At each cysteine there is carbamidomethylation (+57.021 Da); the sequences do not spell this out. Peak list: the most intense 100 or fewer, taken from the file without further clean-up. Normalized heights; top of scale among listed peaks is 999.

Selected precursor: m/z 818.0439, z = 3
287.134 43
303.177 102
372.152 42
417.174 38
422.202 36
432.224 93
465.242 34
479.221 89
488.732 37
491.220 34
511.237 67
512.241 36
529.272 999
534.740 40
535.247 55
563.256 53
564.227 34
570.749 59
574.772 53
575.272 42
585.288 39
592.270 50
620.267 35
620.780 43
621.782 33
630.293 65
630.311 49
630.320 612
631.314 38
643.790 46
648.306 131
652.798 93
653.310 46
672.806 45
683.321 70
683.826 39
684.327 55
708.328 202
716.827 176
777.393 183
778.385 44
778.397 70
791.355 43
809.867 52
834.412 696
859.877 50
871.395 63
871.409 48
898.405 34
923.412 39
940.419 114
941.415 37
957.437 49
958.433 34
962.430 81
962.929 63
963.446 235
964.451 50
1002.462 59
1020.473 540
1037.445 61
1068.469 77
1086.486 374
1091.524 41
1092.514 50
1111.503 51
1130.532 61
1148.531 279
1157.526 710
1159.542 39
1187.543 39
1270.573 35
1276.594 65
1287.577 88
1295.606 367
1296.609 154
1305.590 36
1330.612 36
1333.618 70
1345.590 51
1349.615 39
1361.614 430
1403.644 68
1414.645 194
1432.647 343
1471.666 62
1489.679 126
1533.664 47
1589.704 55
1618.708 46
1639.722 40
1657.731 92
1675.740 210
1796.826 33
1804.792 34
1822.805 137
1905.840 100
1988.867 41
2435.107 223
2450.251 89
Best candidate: DLHVGADYSQAFGAGEGFTPEQR (prob. 99%)
Mods: none
Molecular formula: C107H154N30O37
Monoisotopic mass: 2451.1091 Da
Precursor mass error: +0.3 ppm
Bonds covered: 15 of 22
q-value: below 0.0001
Protein match: Signal peptide peptidase A (sppA, A0A0H3C8B4)
Protein positions: 431-453
Species: Caulobacter vibrioides
Observed mass: 2451.110 Da
Peaks accounted for:
303.177,y2
432.224,y3
529.272,y4
630.320,y5
777.393,y6
834.412,y7
963.446,y8
1020.473,y9
1091.524,y10
1148.531,y11
574.772,y11(2+)
1295.606,y12
648.306,y12(2+)
791.355,y15(2+)
465.242,b4
708.328,b7
871.395,b8
1086.486,b10
1157.526,b11
652.798,b12(2+)
1361.614,b13
1432.647,b14
716.827,b14(2+)
1489.679,b15
1618.708,b16
809.867,b16(2+)
1675.740,b17
1822.805,b18
962.430,b19(2+)
1002.462,y9-H2O
1130.532,y11-H2O
1349.615,y13-NH3
940.419,b9-H2O
1068.469,b10-H2O
534.740,b10-H2O(2+)
570.749,b11-NH3(2+)
1287.577,b12-NH3
643.790,b12-H2O(2+)
672.806,b13-NH3(2+)
1414.645,b14-H2O
1471.666,b15-H2O
1657.731,b17-H2O
1804.792,b18-H2O
1905.840,b19-H2O
1333.618,a13
287.134,int. SQA
575.272,y11(2+) iso1
778.397,y6 iso1
941.415,b9-H2O iso1
962.929,b19(2+) iso1
964.451,y8 iso1
1296.609,y12 iso1

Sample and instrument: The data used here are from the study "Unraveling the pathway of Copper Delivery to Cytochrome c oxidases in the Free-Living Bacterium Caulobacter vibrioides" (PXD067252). Material from Caulobacter vibrioides NA1000 was analysed. Recorded for this sample: strain: NA1000; material: whole cells. For digestion, trypsin was used. Note that the instrument was timsTOF Pro.